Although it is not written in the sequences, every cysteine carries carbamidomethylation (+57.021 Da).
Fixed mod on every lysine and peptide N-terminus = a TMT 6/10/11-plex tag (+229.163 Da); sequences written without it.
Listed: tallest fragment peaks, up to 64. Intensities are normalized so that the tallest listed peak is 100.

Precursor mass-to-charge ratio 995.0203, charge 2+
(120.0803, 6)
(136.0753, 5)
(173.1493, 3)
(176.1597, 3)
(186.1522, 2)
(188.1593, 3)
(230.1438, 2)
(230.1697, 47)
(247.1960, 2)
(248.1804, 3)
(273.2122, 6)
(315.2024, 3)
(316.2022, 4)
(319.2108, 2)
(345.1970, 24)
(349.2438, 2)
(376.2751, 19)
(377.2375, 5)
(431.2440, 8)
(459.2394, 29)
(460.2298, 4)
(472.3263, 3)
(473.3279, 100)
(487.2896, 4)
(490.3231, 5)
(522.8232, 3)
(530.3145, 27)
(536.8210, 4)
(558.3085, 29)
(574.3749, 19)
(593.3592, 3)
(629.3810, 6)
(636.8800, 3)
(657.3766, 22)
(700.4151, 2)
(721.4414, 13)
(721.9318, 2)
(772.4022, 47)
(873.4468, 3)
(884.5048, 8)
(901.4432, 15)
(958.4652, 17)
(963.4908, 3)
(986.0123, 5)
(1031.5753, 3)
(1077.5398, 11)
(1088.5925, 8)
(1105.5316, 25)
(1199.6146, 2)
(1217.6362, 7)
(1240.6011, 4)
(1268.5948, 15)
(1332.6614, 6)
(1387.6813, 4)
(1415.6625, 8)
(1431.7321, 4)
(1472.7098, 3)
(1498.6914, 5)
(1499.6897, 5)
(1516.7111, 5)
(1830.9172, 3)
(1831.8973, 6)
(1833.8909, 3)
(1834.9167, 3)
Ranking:
1. DNVVDEGFYFTPK (confidence 99%)
Formula: C87[13C]8H139N17[15N]2O27
Matched intensity: 85%
Bond coverage: 12 of 12
Order not shown by the fragments: none
Peak annotations:
- 473.3279: y2
- 230.1697: intact tag
- 772.4022: b5
- 558.3085: b3
- 459.2394: b2
- 530.3145: a3
- 1105.5316: b8
- 345.1970: b1
- 657.3766: b4
- 574.3749: y3
- 376.2751: y1
- 958.4652: b7
- 1268.5948: b9
- 901.4432: b6
- 721.4414: y4
- 1077.5398: a8
- 884.5048: y5
- 1415.6625: b10
- 1088.5925: y7
- 431.2440: a2
- 1217.6362: y8
- 629.3810: a4
- 1332.6614: y9
- 120.0803: Imm-F
- 1499.6897: b11-NH3
- 136.0753: Imm-Y
- 986.0123: parent-H2O(2+)
- 1516.7111: b11
- 1498.6914: b11-H2O
- 1240.6011: a9
- 1431.7321: y10
- 873.4468: a6
- 1031.5753: y6

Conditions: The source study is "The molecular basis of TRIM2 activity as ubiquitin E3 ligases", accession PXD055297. The study's record names Homo sapiens and Mus musculus. Conditions of this sample: method: TMT isobaric labelling, high pH reversed-phase fractionation, nanoLC-MS/MS DDA; fraction: fraction 11. Protein cleavage by trypsin. Fragmentation technique: HCD.